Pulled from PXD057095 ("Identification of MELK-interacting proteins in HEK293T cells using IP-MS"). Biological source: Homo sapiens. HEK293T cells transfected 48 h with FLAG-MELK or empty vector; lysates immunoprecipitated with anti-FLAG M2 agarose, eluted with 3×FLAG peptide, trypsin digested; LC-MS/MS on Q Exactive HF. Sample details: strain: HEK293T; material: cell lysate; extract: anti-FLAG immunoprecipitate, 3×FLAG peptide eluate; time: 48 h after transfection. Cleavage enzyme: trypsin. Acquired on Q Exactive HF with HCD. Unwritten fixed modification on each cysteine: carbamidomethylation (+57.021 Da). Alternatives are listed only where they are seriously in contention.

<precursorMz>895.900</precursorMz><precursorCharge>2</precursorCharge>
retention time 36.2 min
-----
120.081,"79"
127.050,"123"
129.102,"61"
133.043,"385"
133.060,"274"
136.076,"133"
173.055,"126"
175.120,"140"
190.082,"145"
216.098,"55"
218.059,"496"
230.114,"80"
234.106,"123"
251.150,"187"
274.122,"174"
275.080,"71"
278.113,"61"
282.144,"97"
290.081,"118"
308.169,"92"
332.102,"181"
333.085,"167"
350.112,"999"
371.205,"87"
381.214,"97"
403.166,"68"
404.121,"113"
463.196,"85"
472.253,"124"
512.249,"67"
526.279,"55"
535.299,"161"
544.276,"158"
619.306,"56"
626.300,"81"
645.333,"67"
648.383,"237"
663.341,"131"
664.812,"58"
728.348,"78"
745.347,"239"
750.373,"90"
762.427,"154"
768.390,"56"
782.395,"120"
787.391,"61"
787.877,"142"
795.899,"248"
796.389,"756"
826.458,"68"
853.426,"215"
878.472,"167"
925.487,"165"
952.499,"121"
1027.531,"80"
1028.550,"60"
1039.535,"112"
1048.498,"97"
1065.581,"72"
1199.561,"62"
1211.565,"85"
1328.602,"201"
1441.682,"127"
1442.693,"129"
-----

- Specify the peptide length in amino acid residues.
  Length: 15 residues.

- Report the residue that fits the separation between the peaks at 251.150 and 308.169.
  Observed difference: 57.019. Matching residue: glycine (G). Residue mass: 57.021.

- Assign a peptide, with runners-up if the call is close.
  - LHGLNINYNCEICGN (firm, 99%)

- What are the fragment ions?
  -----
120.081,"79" ?
127.050,"123" ?
129.102,"61" ?
133.043,"385" C(cam) immonium
133.060,"274" y1
136.076,"133" Y immonium
173.055,"126" y2-NH3
175.120,"140" ?
190.082,"145" y2
216.098,"55" ?
218.059,"496" ?
230.114,"80" ?
234.106,"123" ?
251.150,"187" b2
274.122,"174" ?
275.080,"71" ?
278.113,"61" ?
282.144,"97" ?
290.081,"118" ?
308.169,"92" b3
332.102,"181" y3-H2O
333.085,"167" y3-NH3
350.112,"999" y3
371.205,"87" ?
381.214,"97" ?
403.166,"68" internal CEI
404.121,"113" internal NCE
463.196,"85" y4
472.253,"124" ?
512.249,"67" ?
526.279,"55" ?
535.299,"161" b5
544.276,"158" ?
619.306,"56" ?
626.300,"81" ?
645.333,"67" ?
648.383,"237" b6
663.341,"131" ?
664.812,"58" b11^2
728.348,"78" ?
745.347,"239" ?
750.373,"90" ?
762.427,"154" b7
768.390,"56" ?
782.395,"120" ?
787.391,"61" ?
787.877,"142" ?
795.899,"248" ?
796.389,"756" ?
826.458,"68" ?
853.426,"215" ?
878.472,"167" ?
925.487,"165" b8
952.499,"121" ?
1027.531,"80" ?
1028.550,"60" ?
1039.535,"112" b9
1048.498,"97" ?
1065.581,"72" ?
1199.561,"62" b10
1211.565,"85" ?
1328.602,"201" b11
1441.682,"127" b12
1442.693,"129" b12 13C
-----